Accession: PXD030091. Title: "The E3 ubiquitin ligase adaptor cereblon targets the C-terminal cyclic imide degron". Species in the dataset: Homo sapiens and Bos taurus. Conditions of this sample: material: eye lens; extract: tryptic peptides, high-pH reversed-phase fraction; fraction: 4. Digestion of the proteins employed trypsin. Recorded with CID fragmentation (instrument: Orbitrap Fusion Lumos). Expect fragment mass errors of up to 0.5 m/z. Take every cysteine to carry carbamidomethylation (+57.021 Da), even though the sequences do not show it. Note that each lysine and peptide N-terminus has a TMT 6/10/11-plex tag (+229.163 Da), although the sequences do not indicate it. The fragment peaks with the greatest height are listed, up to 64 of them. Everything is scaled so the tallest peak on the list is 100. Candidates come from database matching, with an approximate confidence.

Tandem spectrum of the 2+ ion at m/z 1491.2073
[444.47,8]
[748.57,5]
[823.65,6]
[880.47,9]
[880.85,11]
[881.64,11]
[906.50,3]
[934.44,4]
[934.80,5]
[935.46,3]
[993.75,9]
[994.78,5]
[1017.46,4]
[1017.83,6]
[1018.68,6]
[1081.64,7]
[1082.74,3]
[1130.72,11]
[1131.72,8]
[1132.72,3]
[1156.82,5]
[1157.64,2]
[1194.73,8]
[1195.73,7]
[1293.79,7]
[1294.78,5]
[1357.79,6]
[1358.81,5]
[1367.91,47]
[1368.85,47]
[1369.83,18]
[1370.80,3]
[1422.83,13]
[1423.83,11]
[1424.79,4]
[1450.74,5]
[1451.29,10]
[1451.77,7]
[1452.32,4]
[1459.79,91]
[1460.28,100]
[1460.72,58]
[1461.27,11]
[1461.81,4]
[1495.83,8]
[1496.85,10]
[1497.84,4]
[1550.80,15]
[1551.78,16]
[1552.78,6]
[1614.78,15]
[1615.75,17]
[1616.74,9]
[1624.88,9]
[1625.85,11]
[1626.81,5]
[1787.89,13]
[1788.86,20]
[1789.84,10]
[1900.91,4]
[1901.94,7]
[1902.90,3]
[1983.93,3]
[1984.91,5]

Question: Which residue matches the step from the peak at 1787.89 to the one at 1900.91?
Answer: A residue mass of 113.08, that of leucine or isoleucine (L/I), matches the observed gap of 113.02.

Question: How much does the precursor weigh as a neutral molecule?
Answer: Taking the proton mass 1.00728 off the m/z and then multiplying by 2 gives 2980.400 Da.

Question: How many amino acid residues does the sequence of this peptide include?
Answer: Residue count: 22.

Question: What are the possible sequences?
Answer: VDSGCWM[+15.9949]IYEQPNYLGPQYFLR, confident, 99%

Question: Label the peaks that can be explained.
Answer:
b2 444.47
y6 823.65
y7 880.85
a6 906.50
b6 934.44
y8 993.75
y8 isotope 994.78
b7 1081.64
b7 isotope 1082.74
y9 1156.82
y9 isotope 1157.64
b8 1194.73
b8 isotope 1195.73
b9 1357.79
b9 isotope 1358.81
y11 1367.91
y11 isotope 1368.85
y12 1495.83
b11 1614.78
b11 isotope 1615.75
y13 1624.88
y13 isotope 1625.85
y14 1787.89
y15 1900.91

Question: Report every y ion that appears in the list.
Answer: y6, y7, y8, y9, y11, y12, y13, y14 and y15.

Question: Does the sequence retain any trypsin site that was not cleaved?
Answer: There are none.

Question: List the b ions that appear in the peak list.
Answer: b2, b6, b7, b8, b9 and b11.

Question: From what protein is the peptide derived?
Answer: Gamma-crystallin D (CRYGD, P08209, Bos taurus), residues 38 to 59.